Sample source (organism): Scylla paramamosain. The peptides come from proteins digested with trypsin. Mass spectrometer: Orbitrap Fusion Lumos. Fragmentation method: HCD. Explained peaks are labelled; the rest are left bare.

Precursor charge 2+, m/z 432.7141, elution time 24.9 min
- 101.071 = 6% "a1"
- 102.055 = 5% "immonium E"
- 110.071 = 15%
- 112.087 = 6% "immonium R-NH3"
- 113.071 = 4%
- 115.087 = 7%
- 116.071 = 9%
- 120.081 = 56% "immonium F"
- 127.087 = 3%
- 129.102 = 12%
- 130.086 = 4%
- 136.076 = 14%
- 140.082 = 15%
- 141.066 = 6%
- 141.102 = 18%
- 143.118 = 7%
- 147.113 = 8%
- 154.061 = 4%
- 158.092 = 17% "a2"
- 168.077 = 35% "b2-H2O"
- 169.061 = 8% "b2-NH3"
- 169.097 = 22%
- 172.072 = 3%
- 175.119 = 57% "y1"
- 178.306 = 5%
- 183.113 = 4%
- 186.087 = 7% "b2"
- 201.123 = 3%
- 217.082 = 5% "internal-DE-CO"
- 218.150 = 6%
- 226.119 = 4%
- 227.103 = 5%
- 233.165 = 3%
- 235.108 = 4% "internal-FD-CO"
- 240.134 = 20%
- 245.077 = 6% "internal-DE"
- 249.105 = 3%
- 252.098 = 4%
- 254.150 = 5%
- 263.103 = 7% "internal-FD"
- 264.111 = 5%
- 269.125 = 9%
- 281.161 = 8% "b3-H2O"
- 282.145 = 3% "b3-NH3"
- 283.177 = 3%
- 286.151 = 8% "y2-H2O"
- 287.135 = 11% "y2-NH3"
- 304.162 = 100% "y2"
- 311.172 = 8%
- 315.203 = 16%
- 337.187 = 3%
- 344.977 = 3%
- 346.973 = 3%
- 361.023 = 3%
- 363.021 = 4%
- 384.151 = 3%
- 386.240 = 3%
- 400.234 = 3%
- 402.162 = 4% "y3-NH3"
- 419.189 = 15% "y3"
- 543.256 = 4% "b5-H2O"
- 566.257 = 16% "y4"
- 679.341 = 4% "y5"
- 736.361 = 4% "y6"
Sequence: QGIFDER 99%
Error: -0.1 ppm
Share of listed intensity explained: 59%
Backbone bonds with an ion: 6 of 6
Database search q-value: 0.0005
Protein: Basement membrane-specific heparan sulfate proteoglycan core protein (O3P69_003490, A0AAW0UMJ9)
Location: 1927-1933
Taxon: Scylla paramamosain
Measured neutral mass: 863.414 Da